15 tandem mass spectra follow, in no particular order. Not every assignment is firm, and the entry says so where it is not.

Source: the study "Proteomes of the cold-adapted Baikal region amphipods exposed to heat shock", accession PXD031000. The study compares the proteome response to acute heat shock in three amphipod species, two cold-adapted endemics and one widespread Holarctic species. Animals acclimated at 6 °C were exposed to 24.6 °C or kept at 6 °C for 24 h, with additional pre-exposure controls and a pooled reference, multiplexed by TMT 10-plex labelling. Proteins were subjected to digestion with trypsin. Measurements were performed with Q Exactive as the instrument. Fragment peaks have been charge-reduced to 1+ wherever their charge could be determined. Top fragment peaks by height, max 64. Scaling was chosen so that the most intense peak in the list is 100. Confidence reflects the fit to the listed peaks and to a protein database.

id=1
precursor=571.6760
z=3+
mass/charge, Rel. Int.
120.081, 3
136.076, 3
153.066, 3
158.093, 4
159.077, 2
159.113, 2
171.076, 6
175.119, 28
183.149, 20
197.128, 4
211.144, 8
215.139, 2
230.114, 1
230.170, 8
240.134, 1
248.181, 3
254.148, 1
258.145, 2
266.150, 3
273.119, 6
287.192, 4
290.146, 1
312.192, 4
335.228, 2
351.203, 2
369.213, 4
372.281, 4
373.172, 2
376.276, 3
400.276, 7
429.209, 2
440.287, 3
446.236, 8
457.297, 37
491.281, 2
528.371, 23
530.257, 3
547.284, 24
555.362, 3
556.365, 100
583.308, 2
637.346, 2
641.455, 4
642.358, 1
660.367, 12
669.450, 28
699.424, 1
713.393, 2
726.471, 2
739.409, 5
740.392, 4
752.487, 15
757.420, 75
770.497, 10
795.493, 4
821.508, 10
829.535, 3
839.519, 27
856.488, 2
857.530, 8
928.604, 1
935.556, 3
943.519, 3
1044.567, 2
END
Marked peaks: 556.37 b4 | 757.42 y7 | 457.30 b3 | 669.45 b5 | 175.12 y1 | 839.52 b7-H2O | 547.28 y5 | 528.37 a4 | 183.15 int PL-CO | 752.49 b6-H2O | 660.37 y6 | 770.50 b6 | 857.53 b7 | 230.17 whole tag | 211.14 int PL | 446.24 y4 | 400.28 b2 | 273.12 y2-NH3 | 739.41 y7-H2O | 287.19 b1 | 369.21 int PLTG | 197.13 int VP | 312.19 int PLT | 740.39 y7-NH3 | 372.28 a2 | 641.46 a5 | 158.09 y1-NH3 | 530.26 y5-NH3 | 943.52 y9 | 829.54 a7 | 373.17 int TGVD | 1044.57 y10 | 215.14 int LT | 583.31 int PLTGVD | 258.15 int TGV | 856.49 y8 | 159.08 int TG | 429.21 y4-NH3 | 240.13 int TGV-H2O | 642.36 y6-H2O | 290.15 y2
Candidate sequences:
  (tmt)-GLGVLTSVPLTGVDR: 99%

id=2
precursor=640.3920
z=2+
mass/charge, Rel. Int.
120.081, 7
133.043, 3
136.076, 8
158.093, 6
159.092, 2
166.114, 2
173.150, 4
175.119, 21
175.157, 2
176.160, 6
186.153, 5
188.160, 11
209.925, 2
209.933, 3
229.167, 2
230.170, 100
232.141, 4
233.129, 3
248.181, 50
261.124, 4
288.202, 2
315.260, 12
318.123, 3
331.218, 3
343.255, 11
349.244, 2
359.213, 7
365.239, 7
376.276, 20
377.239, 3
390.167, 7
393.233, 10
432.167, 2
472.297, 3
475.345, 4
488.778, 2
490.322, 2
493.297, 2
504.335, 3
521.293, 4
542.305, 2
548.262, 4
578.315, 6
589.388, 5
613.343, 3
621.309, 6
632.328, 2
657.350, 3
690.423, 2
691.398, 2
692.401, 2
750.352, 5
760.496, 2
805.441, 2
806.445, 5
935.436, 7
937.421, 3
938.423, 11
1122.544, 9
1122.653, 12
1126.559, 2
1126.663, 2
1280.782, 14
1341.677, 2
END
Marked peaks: 230.17 whole tag | 376.28 y1 | 393.23 b1 | 136.08 immonium Y | 365.24 a1 | 578.32 b3 | 589.39 y3 | 475.35 y2 | 521.29 b2 | 805.44 b5 | 493.30 a2 | 691.40 b4
Candidate sequences:
  (tmt)-YQGLNVK(tmt): 75%
  none of these: 25%

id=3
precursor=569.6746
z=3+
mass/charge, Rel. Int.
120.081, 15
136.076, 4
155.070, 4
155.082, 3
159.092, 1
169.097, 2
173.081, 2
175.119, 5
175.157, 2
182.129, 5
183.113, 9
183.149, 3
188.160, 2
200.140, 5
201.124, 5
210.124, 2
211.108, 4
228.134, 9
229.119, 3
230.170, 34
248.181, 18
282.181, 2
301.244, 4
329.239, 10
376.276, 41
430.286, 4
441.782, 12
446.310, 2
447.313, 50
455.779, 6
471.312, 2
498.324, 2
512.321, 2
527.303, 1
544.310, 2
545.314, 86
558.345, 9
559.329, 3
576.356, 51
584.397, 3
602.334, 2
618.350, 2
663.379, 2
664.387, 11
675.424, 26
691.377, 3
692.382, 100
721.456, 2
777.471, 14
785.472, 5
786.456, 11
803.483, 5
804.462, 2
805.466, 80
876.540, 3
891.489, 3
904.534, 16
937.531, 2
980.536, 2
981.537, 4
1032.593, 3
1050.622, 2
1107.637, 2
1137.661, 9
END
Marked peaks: 692.38 y4 isotope | 805.47 y5 isotope | 576.36 y3 | 447.31 y2 | 376.28 y1 | 230.17 whole tag | 786.46 y5-H2O | 558.35 y3-H2O | 430.29 y2-NH3 | 559.33 y3-NH3 | 691.38 y4 | 804.46 y5
Candidate sequences:
  (tmt)-K(tmt)ADEIDEAK(tmt) picked at isotope +1: 90%

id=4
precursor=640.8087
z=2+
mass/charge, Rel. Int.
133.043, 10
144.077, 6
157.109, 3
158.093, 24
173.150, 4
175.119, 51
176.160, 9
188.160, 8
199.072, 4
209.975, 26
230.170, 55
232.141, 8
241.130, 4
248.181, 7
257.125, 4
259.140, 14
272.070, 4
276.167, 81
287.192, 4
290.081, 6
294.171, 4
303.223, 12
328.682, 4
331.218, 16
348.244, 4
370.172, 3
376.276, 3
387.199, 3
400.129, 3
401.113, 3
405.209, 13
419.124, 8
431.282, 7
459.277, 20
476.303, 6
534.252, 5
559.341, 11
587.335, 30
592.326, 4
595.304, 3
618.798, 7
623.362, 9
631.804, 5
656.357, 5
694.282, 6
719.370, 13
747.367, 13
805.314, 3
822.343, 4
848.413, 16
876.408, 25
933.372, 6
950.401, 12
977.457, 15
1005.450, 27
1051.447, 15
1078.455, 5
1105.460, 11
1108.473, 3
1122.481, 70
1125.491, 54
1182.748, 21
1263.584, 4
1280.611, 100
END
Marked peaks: 1280.61 parent | 276.17 y2 | 230.17 whole tag | 175.12 y1 | 587.34 b3 | 1005.45 b6 | 876.41 b5 | 158.09 y1-NH3 | 459.28 b2 | 848.41 a5 | 331.22 b1 | 977.46 a6 | 259.14 y2-NH3 | 719.37 a4 | 747.37 b4 | 405.21 y3 | 303.22 a1 | 950.40 y7 | 559.34 a3 | 133.04 immonium C(cam) | 419.12 int C(cam)EE | 431.28 a2 | 694.28 y5 | 933.37 y7-NH3 | 290.08 int C(cam)E | 534.25 y4 | 631.80 parent-H2O++ | 272.07 int C(cam)E-H2O | 257.13 int QQ | 822.34 y6 | 401.11 int C(cam)EE-H2O | 387.20 y3-H2O | 805.31 y6-NH3 | 157.11 y1-H2O
Candidate sequences:
  (tmt)-TQQC(cam)EETR: 99%

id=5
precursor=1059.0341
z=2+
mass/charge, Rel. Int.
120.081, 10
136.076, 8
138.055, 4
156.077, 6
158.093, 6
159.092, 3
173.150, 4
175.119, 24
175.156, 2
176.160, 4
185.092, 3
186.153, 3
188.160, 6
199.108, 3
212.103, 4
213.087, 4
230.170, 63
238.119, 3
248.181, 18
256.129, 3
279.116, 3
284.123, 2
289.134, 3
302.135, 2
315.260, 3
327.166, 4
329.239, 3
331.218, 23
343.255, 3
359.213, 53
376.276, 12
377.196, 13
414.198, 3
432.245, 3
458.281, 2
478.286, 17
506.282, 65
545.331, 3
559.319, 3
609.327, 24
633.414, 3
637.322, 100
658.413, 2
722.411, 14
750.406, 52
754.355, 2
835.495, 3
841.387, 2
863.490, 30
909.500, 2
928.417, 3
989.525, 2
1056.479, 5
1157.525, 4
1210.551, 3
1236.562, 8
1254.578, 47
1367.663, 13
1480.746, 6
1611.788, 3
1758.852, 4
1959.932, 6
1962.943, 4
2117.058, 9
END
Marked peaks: 637.32 b3 | 506.28 b2 | 230.17 whole tag | 359.21 b1 | 750.41 b4 | 1254.58 y12 | 863.49 b5 | 175.12 y1 | 609.33 a3 | 331.22 a1 | 478.29 a2 | 722.41 a4 | 1367.66 y13 | 377.20 y3 | 120.08 immonium F | 2117.06 parent | 1236.56 y12-H2O | 1480.75 y14 | 158.09 y1-NH3 | 1056.48 y10 | 327.17 int PTGA | 1758.85 y16 | 1157.53 y11 | 279.12 int FM | 1611.79 y15 | 835.50 a5 | 256.13 int PTG | 238.12 int PTG-H2O | 928.42 y8 | 199.11 int PT | 289.13 y2-NH3 | 414.20 int PTGAS | 284.12 int TEA-H2O | 841.39 y7 | 302.14 int TEA | 754.36 y6
Candidate sequences:
  (tmt)-EFMILPTGASSFTEAMR: 99%

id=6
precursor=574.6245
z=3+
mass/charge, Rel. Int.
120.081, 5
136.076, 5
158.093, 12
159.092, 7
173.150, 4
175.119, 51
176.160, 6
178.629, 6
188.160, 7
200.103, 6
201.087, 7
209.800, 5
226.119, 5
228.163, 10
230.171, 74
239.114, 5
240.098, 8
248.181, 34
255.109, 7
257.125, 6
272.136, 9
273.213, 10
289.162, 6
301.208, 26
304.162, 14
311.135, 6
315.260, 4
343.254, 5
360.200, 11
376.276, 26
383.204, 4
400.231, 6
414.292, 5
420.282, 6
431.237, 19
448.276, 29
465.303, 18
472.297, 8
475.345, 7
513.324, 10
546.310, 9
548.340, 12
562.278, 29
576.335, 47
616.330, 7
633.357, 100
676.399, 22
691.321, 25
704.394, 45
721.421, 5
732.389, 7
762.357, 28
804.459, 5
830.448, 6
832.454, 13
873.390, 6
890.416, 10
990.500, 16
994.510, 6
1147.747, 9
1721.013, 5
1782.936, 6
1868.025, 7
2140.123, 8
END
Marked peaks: 633.36 b4 | 230.17 whole tag | 175.12 y1 | 576.34 b3 | 704.39 b5 | 562.28 y5 | 448.28 b2 | 762.36 y7 | 301.21 b1 | 691.32 y6 | 676.40 a5 | 431.24 y4 | 832.45 b6 | 548.34 a3 | 158.09 y1-NH3 | 360.20 y3 | 273.21 a1 | 890.42 y8 | 272.14 y2-NH3 | 616.33 b4-NH3 | 201.09 int AE | 420.28 a2 | 257.13 int QQ | 200.10 int AQ | 873.39 y8-NH3 | 289.16 y2 | 804.46 a6 | 120.08 immonium F
Candidate sequences:
  (tmt)-AFQGAQQAEMAANR: 99%

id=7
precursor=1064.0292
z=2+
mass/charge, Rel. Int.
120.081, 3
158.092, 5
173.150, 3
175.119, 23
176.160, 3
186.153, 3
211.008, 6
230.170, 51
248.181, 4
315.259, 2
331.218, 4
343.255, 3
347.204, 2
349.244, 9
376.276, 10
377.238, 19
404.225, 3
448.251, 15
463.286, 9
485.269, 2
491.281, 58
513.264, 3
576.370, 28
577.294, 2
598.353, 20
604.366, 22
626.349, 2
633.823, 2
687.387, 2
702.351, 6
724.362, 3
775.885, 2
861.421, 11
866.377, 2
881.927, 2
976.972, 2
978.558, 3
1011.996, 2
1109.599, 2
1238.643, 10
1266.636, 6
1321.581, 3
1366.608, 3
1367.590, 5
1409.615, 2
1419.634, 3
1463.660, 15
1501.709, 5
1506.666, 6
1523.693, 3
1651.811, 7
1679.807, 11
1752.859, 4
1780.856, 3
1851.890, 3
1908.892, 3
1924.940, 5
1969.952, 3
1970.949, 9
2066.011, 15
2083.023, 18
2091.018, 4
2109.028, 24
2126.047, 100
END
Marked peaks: 491.28 b2 | 230.17 whole tag | 576.37 a3 | 175.12 y1 | 604.37 b3 | 377.24 b1 | 448.25 y4 | 861.42 y7 | 1679.81 b12 | 1238.64 a9 | 463.29 a2 | 349.24 a1 | 1651.81 a12 | 1266.64 b9 | 1506.67 y13-NH3 | 702.35 b10++ | 158.09 y1-NH3 | 1752.86 a13 | 1780.86 b13 | 724.36 y6 | 120.08 immonium F | 1523.69 y13 | 1851.89 b14 | 976.97 b15++ | 775.89 b11++ | 881.93 b13-H2O++ | 577.29 y5 | 1409.62 y12-NH3 | 347.20 y3
Candidate sequences:
  (tmt)-FNLPPSVMEHFETATR, carrying a sodium ion in place of a proton (+21.982 Da) at an undetermined site: 90%

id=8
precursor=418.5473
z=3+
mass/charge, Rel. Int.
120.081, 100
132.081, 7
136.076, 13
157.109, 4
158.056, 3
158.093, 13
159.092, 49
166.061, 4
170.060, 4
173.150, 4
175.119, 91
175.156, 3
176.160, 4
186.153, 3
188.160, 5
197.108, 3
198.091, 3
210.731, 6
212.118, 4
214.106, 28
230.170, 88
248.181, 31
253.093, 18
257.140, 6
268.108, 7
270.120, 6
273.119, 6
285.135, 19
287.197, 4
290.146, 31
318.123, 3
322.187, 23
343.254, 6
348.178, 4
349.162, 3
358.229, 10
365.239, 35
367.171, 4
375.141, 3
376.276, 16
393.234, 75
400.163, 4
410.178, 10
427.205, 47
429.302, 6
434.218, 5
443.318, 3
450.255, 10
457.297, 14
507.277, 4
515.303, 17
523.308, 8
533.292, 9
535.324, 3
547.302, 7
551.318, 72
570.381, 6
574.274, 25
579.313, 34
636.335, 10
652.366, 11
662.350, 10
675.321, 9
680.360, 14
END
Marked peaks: 120.08 immonium F | 175.12 y1 | 230.17 whole tag | 393.23 b1 | 551.32 a2 | 159.09 immonium W | 427.21 y3 | 365.24 a1 | 579.31 b2 | 290.15 y2 | 214.11 y3++ | 574.27 y4 | 285.14 int FH | 253.09 int HD | 680.36 b3 | 136.08 immonium Y | 158.09 y1-NH3 | 652.37 a3 | 662.35 b3-H2O | 410.18 y3-NH3 | 675.32 y5 | 273.12 y2-NH3 | 257.14 int FH-CO | 400.16 int FHD | 157.11 y1-H2O
Candidate sequences:
  (tmt)-YWTFHDR: 99%

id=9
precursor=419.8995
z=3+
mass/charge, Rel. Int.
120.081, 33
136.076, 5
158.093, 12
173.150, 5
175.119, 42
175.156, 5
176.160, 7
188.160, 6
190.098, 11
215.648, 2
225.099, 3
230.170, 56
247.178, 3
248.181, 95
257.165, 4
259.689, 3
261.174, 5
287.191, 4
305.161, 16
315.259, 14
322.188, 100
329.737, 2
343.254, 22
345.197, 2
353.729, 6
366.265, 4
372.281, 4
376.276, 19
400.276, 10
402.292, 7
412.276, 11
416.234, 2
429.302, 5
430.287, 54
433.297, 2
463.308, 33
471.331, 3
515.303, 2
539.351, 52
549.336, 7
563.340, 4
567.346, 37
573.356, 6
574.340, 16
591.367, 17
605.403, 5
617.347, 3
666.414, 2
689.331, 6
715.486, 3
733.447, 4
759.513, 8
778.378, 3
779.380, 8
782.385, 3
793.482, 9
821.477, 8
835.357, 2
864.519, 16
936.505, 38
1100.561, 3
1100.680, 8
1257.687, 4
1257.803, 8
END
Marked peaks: 322.19 y2 | 230.17 whole tag | 430.29 b2 | 175.12 y1 | 120.08 immonium F | 305.16 y2-NH3 | 158.09 y1-NH3 | 412.28 b2-H2O | 402.29 a2 | 549.34 y4 | 136.08 immonium Y
Candidate sequences:
  (tmt)-SLDYARFR picked at isotope +1: 55%
  none of these: 45%

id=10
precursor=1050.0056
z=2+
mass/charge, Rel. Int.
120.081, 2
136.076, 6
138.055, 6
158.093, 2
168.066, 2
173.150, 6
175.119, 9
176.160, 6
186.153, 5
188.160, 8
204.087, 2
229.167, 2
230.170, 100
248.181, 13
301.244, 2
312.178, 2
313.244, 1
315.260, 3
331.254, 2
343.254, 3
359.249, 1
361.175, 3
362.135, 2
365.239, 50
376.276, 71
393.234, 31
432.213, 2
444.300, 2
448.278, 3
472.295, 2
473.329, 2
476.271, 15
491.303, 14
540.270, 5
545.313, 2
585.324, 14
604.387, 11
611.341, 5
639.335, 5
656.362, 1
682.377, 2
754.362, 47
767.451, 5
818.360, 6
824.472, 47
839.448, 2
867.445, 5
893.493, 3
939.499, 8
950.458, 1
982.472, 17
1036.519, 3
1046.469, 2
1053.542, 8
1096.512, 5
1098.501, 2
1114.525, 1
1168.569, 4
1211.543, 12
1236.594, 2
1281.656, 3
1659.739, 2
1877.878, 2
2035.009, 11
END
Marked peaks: 230.17 whole tag | 376.28 y1 | 365.24 a1 | 824.47 y5 | 754.36 b4-CH4SO | 393.23 b1 | 982.47 b6-CH4SO | 476.27 b2-CH4SO | 491.30 y2 | 1211.54 b8-CH4SO | 604.39 y3 | 939.50 y6 | 1053.54 y7 | 818.36 b4 | 136.08 immonium Y | 639.34 b3-CH4SO | 867.45 b5-CH4SO | 1096.51 b7-CH4SO | 767.45 y4 | 540.27 b2 | 1168.57 y8 | 1281.66 y9 | 1036.52 y7-NH3 | 1659.74 b12-CH4SO | 1046.47 b6 | 359.25 y1-NH3
Candidate sequences:
  (tmt)-YM(ox)YDIDNN(deam)GYLDK(tmt): 99%

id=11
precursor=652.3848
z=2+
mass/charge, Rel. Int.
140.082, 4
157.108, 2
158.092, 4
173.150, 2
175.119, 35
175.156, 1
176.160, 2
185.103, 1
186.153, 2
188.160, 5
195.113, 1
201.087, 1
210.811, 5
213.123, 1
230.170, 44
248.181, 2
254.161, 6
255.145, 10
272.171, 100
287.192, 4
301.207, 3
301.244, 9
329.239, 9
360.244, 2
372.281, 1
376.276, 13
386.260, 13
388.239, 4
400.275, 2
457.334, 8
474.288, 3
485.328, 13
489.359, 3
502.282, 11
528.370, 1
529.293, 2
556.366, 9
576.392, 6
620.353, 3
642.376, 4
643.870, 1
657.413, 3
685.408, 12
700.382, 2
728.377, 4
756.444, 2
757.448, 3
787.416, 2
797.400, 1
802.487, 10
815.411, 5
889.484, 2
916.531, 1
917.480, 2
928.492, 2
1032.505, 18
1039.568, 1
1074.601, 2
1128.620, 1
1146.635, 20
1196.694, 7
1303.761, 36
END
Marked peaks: 230.17 whole tag | 1303.76 parent | 376.28 y1 | 502.28 b3 | 802.49 y5 | 576.39 y3 | 815.41 b6 | 287.19 b1 | 388.24 b2 | 728.38 b5 | 474.29 a3 | 489.36 y2 | 700.38 a5 | 360.24 a2 | 928.49 b7 | 787.42 a6 | 797.40 b6-H2O | 916.53 y6 | 643.87 parent-NH3++
Candidate sequences:
  (tmt)-GTNPESIK(tmt): 75%
  none of these: 25%

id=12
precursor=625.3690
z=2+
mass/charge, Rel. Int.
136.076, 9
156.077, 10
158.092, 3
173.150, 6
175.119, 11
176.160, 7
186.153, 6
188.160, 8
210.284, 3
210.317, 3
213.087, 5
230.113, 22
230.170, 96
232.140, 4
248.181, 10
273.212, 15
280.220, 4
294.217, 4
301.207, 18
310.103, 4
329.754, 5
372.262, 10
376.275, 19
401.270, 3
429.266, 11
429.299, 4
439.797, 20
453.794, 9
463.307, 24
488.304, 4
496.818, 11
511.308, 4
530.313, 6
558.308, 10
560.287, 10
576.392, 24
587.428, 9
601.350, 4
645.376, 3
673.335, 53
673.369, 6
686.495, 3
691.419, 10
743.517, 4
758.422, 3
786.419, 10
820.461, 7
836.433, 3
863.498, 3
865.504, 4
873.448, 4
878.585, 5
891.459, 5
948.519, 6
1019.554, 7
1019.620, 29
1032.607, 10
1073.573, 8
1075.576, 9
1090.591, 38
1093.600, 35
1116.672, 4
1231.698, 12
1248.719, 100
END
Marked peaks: 1248.72 parent | 230.17 whole tag | 673.34 b4 | 576.39 y3 | 463.31 y2 | 376.28 y1 | 301.21 b1 | 273.21 a1 | 429.27 b2 | 558.31 b3 | 786.42 b5 | 691.42 y4 | 820.46 y5 | 948.52 y6 | 530.31 a3 | 873.45 b6 | 401.27 a2 | 758.42 a5
Candidate sequences:
  (tmt)-AQEDISK(tmt) picked at isotope +1: 90%

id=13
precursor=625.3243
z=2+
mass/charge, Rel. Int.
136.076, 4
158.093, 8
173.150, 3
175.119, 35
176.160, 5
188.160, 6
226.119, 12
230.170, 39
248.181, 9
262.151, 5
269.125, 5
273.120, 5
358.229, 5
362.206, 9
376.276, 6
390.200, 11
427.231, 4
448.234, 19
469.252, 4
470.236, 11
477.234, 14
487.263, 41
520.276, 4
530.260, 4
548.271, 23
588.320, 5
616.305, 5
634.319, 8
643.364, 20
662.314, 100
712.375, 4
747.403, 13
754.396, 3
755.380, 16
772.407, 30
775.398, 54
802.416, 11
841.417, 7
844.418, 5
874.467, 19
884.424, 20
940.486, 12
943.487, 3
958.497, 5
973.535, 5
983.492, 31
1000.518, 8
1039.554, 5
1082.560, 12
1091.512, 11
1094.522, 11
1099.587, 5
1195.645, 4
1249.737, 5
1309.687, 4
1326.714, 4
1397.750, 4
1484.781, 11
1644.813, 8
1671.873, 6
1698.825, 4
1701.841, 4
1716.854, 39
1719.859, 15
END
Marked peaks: 230.17 whole tag | 175.12 y1 | 448.23 y3 | 802.42 b5 | 158.09 y1-NH3 | 358.23 b1 | 588.32 b3
Candidate sequences:
  (tmt)-QETVDC(cam)LR: 55%
  none of these: 45%

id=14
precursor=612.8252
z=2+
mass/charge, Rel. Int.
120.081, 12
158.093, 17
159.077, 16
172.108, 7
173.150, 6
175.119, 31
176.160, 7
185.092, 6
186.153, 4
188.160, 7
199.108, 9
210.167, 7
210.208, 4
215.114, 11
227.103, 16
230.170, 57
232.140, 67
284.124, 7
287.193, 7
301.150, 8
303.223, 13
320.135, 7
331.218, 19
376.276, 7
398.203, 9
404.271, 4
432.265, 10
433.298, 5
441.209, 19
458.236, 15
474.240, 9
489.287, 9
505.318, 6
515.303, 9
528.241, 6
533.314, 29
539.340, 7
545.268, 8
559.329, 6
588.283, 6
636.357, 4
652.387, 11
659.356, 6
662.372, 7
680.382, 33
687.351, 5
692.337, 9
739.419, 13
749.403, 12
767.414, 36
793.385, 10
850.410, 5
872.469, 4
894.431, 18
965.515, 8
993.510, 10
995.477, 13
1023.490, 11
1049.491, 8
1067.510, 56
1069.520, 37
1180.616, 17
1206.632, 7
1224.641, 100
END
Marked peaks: 1224.64 parent | 232.14 y2 | 230.17 whole tag | 767.41 b5 | 680.38 b4 | 175.12 y1 | 533.31 b3 | 331.22 b1 | 441.21 y4-NH3 | 894.43 y8 | 158.09 y1-NH3 | 227.10 int PE | 458.24 y4 | 739.42 a5 | 303.22 a1 | 749.40 b5-H2O | 120.08 immonium F | 652.39 a4 | 215.11 y2-NH3 | 432.27 b2 | 793.39 y7 | 993.51 b7 | 199.11 int PE-CO | 692.34 y6 | 515.30 b3-H2O | 545.27 y5 | 965.52 a7 | 284.12 int PEG | 662.37 b4-H2O | 505.32 a3 | 528.24 y5-NH3 | 185.09 int SP | 404.27 a2
Candidate sequences:
  (tmt)-TTTFSPEGR: 99%

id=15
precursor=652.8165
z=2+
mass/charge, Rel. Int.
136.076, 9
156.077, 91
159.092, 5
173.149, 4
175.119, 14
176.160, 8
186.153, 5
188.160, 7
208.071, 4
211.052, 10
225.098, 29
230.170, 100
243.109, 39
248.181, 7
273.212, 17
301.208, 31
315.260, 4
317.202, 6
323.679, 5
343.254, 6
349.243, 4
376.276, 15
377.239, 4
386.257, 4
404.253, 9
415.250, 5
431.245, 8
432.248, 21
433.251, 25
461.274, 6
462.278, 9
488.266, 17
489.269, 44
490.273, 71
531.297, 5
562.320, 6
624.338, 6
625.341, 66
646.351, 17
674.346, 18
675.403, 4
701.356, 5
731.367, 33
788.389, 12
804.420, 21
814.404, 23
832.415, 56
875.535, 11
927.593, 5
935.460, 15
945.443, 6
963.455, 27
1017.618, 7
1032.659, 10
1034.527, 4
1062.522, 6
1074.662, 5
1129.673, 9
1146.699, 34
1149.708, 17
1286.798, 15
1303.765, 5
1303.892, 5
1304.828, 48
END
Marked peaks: 230.17 whole tag | 156.08 y1 | 832.42 b6 | 243.11 y2 | 731.37 b5 | 225.10 y2-H2O | 963.46 b7 | 814.40 b6-H2O | 804.42 a6 | 674.35 b4 | 646.35 a4 | 488.27 b3 | 935.46 a7 | 431.25 b2 | 1062.52 b8 | 945.44 b7-H2O | 317.20 b1 | 159.09 immonium W | 1034.53 a8
Candidate sequences:
  (tmt)-SNGWGTMVSH: 99%